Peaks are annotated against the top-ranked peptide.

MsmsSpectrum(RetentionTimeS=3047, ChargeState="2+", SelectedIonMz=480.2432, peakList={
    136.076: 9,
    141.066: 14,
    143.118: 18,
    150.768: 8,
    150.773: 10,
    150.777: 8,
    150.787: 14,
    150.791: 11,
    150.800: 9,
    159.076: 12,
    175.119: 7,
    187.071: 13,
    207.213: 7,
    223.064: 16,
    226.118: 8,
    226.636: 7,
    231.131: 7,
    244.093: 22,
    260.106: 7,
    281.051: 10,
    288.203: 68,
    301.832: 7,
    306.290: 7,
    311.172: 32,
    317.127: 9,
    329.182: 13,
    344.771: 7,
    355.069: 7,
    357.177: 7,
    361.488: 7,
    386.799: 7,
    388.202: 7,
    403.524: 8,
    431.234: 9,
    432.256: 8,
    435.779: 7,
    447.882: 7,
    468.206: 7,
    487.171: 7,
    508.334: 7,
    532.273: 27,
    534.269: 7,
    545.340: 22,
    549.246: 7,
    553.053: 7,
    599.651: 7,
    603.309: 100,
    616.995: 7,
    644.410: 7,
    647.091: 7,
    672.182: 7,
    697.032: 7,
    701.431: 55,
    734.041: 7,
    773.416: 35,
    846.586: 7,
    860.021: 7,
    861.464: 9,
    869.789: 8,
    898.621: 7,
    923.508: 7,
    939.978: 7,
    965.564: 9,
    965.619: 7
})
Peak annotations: {"175.119": "y1", "288.203": "y2", "532.273": "y4", "603.309": "y5", "773.416": "y7", "187.071": "b2", "244.093": "b3", "357.177": "b4", "159.076": "a2", "329.182": "a4"}
Hits:
1) ADGLAEDLR | 0.99
Modifications: none | Error: -0.1 ppm | Matched intensity: 36% | Bond coverage: 6 of 8 | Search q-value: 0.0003 | Source protein: Uncharacterized protein (CHLRE_06g282900v5, A8J246) | Protein's organism: Chlamydomonas reinhardtii | Order not shown by the fragments: A1-D2, E6-D7

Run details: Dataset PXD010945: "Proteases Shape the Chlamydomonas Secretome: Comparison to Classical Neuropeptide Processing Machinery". Source organism: Chlamydomonas reinhardtii. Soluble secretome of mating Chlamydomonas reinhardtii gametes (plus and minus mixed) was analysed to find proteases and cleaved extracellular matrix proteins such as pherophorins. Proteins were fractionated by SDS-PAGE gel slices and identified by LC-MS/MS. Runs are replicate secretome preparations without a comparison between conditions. Recorded for this sample: material: soluble secretome of mating gametes; extract: SDS-PAGE gel slice, tryptic digest. Digestion was done with trypsin. Spectra were acquired on Orbitrap Fusion.